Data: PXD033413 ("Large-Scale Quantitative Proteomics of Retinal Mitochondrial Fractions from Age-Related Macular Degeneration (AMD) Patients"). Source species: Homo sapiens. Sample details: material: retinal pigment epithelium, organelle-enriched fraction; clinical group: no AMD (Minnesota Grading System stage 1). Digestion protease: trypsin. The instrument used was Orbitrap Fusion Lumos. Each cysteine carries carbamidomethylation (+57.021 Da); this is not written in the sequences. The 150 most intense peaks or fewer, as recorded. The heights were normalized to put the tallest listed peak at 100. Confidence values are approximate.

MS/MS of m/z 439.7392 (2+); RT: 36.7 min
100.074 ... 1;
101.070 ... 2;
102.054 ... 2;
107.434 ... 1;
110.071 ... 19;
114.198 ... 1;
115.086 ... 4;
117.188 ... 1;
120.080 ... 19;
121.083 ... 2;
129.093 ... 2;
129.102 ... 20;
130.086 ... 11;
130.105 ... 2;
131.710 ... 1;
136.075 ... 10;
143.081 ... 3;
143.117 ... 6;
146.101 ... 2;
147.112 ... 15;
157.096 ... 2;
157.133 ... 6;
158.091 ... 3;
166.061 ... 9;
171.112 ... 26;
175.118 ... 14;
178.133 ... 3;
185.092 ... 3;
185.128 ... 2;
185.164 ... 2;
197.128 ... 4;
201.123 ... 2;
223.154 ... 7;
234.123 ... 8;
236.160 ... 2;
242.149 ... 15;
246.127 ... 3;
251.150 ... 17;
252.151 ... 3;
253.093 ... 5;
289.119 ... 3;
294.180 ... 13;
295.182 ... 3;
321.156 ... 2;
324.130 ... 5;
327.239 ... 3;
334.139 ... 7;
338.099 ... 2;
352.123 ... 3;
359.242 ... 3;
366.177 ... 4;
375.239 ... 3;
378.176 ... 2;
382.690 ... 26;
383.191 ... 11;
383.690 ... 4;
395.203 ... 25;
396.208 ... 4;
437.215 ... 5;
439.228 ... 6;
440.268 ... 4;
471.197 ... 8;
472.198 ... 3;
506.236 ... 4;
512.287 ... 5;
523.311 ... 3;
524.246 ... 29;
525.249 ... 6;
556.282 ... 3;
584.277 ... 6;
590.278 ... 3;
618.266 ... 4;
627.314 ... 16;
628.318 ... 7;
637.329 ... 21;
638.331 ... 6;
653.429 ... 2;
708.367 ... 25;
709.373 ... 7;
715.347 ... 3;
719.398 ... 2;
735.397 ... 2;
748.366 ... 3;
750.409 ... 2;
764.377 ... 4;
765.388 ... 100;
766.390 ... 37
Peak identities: 175.118: y1 | 395.203: y3 | 524.246: y4 | 637.329: y5 | 708.367: y6 | 765.388: y7 | 171.112: b2 | 242.149: b3 | 158.091: y1-NH3 | 321.156: y2-NH3 | 378.176: y3-NH3 | 506.236: y4-H2O | 748.366: y7-NH3 | 143.117: a2 | 157.133: int. AL-CO | 185.128: int. AL | 102.054: imm E | 136.075: imm Y | 396.208: y3 iso1 | 525.249: y4 iso1 | 638.331: y5 iso1 | 709.373: y6 iso1 | 766.390: y7 iso1
Call: IGALEGYR
Estimated confidence: 0.99
Next best: nothing close
Modified residues: none; Formula: C39H63N11O12; Intensity explained: 50%; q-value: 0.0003; Order not shown by the fragments: G6-Y7
Likely also present: LHDAFFK, charge 2, m/z 439.23; its peaks: 147.112: y1 | 251.150: b2 | 294.180: y2 | 366.177: b3 | 437.215: b4 | 512.287: y4 | 627.314: y5 | 764.377: y6